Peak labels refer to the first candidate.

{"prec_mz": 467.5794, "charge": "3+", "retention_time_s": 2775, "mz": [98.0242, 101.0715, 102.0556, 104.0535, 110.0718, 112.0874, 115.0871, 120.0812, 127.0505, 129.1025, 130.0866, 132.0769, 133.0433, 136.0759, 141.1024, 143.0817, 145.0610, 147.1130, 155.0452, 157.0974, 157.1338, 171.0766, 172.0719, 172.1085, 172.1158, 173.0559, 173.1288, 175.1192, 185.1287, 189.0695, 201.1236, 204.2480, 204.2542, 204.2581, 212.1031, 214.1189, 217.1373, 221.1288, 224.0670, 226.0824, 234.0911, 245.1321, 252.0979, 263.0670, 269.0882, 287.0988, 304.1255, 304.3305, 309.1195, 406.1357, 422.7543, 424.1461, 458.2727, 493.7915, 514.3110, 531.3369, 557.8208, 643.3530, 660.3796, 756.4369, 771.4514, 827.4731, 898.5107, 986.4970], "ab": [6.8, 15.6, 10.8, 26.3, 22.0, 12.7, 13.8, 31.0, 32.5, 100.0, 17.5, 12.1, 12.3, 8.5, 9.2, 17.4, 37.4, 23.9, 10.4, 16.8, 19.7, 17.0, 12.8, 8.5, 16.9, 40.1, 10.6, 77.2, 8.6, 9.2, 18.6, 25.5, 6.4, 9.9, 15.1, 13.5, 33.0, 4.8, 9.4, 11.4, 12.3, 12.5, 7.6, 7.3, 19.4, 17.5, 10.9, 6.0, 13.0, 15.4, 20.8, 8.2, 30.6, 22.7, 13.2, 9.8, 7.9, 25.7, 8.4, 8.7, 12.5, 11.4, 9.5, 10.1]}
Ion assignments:
  175.1192 y1 +R
  531.3369 y4 +SLR
  660.3796 y5 +E
  422.7543 y7²⁺ +AI
  458.2727 y8²⁺ +A
  493.7915 y9²⁺ +A
  557.8208 y10²⁺ +Q
  643.3530 y12²⁺ +GN
  173.0559 b2 +DG
  287.0988 b3 +N
  514.3110 y4-NH3
  756.4369 y6-NH3
  827.4731 y7-NH3
  898.5107 y8-NH3
  155.0452 b2-H2O
  269.0882 b3-H2O
  145.0610 a2
  214.1189 int AAA
  101.0715 immonium Q
  102.0556 immonium E
  112.0874 immonium R-NH3
Best hit: DGNQAAAIESLRR (firm)
PTMs: none; Monoisotopic mass: 1399.7168 Da; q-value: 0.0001; Neutral mass: 1399.716 Da; Residues the ladder does not order: A7-I8, S10-R12

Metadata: The digest was prepared with trypsin. The mass spectrometer used for acquisition was Q Exactive.